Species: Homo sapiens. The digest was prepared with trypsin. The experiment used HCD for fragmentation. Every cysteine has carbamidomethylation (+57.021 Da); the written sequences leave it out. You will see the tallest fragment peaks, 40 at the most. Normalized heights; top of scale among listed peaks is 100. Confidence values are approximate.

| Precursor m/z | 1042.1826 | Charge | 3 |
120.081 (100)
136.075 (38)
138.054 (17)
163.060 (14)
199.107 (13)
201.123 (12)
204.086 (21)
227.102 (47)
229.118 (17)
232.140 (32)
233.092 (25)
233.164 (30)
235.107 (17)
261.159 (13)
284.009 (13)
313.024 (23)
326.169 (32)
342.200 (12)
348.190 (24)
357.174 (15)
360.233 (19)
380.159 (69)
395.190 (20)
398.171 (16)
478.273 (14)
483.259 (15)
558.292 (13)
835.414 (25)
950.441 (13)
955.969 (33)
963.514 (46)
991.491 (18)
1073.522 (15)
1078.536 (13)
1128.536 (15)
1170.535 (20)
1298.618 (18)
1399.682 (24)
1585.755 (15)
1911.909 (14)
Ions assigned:
| m/z | ion |
|---|---|
| 360.233 | y3 |
| 963.514 | y8 |
| 1078.536 | y9 |
| 1298.618 | y11 |
| 1399.682 | y12 |
| 1585.755 | y14 |
| 955.969 | y17++ |
| 991.491 | y18++ |
| 398.171 | b3 |
| 1128.536 | y20-NH3++ |
| 233.092 | b2-H2O |
| 380.159 | b3-H2O |
| 199.107 | internal-PE-CO |
| 201.123 | internal-VT |
| 227.102 | internal-PE |
| 229.118 | internal-LD |
| 233.164 | internal-FI-CO |
| 235.107 | internal-SF |
| 261.159 | internal-FI |
| 326.169 | internal-PEV |
| 342.200 | internal-ILD |
| 348.190 | internal-SFI |
| 357.174 | internal-DIQ |
| 120.081 | Imm-F |
| 136.075 | Imm-Y |
Likeliest peptide: YSFILDIQYAPEVSVTGYDGNWFVGRK
Conf.: 0.90
Calculated monoisotopic mass: 3123.5342 Da
Error: -2.6 ppm
Cleavages seen: 9 of 26
Protein: Nectin-3 (NECTIN3, Q9NQS3)
Stretches of unproven order: Y1-F3, I4-Y9, P11-V13, S14-V15, G17-Y18, G20-V24, G25-K27